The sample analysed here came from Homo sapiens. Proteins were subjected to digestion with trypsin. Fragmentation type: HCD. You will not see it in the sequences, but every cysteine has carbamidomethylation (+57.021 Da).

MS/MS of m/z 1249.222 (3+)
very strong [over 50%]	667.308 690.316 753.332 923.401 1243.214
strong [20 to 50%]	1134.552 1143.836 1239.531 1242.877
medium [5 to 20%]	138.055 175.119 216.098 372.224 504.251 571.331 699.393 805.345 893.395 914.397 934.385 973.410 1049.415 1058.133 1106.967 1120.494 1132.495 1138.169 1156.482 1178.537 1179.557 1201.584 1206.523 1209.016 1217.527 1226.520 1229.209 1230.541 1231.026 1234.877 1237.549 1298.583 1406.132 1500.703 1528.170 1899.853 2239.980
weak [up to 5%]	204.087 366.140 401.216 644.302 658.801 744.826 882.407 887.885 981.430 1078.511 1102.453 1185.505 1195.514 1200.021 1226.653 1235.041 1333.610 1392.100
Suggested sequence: SLDGAEFSRPASVSENHDAGPDGDKRDEDGESGGQR selected as M+1
ID confidence: 90%
PTMs: none
Formula: C149H230N50O64
Source protein: Band 4.1-like protein 1 (EPB41L1, Q9H4G0)
Organism: Homo sapiens
Observed mass: 3744.644 Da (M+1 peak)
Fragment annotation:
175.119,y1
504.251,y5
690.316,y7
805.345,y8
934.385,y9
1049.415,y10
1333.610,y12
667.308,y12++
753.332,y14++
887.885,y17++
923.401,y18++
1143.836,y33+++
1899.853,b18
2239.980,b22
1120.494,b22++
1206.523,b24++
1406.132,b27++
1528.170,b29++
658.801,y12-NH3++
744.826,y14-NH3++
914.397,y18-H2O++
1242.877,precursor-H2O+++
1243.214,precursor-NH3+++